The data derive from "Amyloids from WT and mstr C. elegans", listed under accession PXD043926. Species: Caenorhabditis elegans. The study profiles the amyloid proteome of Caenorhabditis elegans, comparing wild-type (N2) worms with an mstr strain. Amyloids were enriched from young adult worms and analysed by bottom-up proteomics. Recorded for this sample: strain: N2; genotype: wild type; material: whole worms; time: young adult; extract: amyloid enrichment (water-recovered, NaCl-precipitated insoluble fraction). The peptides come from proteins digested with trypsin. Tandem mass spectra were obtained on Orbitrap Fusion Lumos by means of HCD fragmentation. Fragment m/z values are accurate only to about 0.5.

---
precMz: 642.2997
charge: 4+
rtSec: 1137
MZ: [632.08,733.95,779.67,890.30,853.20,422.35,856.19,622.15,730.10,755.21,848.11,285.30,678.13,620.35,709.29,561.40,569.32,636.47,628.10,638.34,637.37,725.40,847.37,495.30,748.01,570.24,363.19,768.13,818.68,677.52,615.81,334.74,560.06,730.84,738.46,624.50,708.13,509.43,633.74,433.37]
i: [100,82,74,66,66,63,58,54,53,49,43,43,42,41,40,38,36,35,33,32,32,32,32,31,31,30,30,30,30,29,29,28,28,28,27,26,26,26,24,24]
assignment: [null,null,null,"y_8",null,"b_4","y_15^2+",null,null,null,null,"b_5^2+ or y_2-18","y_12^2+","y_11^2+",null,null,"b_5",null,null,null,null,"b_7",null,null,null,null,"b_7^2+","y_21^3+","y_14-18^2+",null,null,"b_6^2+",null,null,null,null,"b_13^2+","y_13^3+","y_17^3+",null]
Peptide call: HQGVM(ox)VGMGQK(carb)DSYVGDEAQSKR - fair
Precursor neutral mass: 2565.170 Da